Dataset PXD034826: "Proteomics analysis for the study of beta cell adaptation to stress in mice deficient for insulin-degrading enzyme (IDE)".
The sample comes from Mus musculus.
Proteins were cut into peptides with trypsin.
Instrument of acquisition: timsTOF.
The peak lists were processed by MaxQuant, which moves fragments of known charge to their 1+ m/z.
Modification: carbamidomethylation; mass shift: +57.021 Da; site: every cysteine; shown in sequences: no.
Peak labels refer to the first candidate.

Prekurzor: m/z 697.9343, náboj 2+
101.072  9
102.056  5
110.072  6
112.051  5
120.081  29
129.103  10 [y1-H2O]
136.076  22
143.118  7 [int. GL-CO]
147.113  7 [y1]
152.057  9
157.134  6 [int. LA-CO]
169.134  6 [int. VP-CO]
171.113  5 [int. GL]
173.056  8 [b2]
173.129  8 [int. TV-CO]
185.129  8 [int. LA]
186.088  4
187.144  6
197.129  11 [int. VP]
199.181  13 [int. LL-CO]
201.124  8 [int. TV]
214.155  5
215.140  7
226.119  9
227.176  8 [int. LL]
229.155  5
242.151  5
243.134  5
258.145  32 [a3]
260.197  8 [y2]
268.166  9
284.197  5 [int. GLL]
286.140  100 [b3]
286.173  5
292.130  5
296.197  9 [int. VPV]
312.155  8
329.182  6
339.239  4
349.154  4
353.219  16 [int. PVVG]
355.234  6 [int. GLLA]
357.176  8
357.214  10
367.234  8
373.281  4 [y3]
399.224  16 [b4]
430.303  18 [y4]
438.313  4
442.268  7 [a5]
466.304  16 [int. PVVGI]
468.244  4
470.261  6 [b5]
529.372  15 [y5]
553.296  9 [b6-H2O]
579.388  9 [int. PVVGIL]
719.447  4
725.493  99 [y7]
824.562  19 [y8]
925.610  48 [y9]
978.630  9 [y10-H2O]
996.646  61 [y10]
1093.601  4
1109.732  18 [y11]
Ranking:
1) DGLLATVPVVGILK, very strong
Mass error: -0.3 ppm; Measured neutral mass: 1393.854 Da